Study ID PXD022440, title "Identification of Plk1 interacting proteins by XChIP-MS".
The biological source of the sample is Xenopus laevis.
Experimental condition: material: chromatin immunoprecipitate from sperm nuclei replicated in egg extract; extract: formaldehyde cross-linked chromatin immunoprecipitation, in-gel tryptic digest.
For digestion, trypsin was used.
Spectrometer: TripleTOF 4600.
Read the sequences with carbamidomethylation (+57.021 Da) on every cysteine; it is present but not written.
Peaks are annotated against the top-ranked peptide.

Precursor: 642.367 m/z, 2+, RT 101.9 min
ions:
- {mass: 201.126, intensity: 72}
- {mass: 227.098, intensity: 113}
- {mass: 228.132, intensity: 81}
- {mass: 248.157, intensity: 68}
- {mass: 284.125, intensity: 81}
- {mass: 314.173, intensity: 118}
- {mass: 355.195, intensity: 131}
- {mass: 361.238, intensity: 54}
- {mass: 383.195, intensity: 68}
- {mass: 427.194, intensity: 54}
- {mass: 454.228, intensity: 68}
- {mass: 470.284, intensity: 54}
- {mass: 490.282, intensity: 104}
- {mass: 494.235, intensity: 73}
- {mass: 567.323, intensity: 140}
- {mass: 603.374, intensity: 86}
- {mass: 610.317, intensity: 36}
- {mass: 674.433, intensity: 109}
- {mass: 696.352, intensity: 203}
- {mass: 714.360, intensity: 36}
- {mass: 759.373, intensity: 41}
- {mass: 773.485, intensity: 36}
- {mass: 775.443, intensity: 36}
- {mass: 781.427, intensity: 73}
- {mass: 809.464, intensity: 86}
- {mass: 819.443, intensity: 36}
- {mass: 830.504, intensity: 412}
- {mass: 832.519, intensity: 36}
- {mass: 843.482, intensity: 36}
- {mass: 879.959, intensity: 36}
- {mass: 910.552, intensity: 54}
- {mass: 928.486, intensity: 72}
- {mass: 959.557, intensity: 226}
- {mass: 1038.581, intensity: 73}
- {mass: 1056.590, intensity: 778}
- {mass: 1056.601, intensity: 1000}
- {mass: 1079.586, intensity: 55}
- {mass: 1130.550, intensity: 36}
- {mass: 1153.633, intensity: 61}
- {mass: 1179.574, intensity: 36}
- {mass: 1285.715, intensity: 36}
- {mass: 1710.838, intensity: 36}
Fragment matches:
y2 248.157
y3 361.238
y4 490.282
y5 603.374
y7 773.485
y8 830.504
y9 959.557
y10 1056.590
b2 228.132
b4 454.228
b6 610.317
y10-H2O 1038.581
int PEG 284.125
int ALE 314.173
Best match: NLPEGVALEITK
Confidence: 0.99
PTMs: none
Monoisotopic mass: 1282.7133 Da
Share of listed intensity explained: 44%
Species: Xenopus laevis
Neutral mass: 1282.719 Da